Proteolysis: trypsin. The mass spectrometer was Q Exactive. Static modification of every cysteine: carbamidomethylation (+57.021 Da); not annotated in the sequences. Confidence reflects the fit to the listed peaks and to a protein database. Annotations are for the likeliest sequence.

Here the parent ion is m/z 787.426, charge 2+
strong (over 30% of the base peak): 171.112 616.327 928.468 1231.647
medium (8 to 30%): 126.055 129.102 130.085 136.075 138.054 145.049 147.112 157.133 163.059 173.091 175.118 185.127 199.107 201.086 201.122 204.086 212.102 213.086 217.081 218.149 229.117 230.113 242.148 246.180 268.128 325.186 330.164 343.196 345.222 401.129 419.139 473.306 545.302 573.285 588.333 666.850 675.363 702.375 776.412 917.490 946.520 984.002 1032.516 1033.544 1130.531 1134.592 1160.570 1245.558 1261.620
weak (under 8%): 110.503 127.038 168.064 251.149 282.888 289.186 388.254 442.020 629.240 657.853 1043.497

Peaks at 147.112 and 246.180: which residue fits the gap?
Gap of 99.068 observed, consistent with residue mass 99.068 for valine (V).

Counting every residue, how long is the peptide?
Number of residues: 16.

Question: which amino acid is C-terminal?
Residue: lysine (K).

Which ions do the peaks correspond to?
y(1) 147.112; y(2) 246.180; y(4) 473.306; y(5) 588.333; y(6) 675.363; y(7) 776.412; y(9) 946.520; y(10) 1033.544; y(11) 1134.592; y(12) 1231.647; y(12)²⁺ 616.327; y(13)²⁺ 666.850; y(14)²⁺ 702.375; b(2) 171.112; b(3) 242.148; b(4) 343.196; y(1)-H2O 129.102; y(1)-NH3 130.085; b(4)-H2O 325.186; internal GAT-H2O 212.102; internal GAT 230.113

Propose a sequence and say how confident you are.
1) IGATPTSGLTSDQVVK, probability 99%
Probable second peptide in the scan: LAETQDEISAEVAAK, charge 2, m/z 787.90; its peaks: b(2) 185.127; y(2) 218.149; y(3) 289.186; y(4) 388.254; y(9) 917.490; y(10) 1032.516; y(11) 1160.570; y(12) 1261.620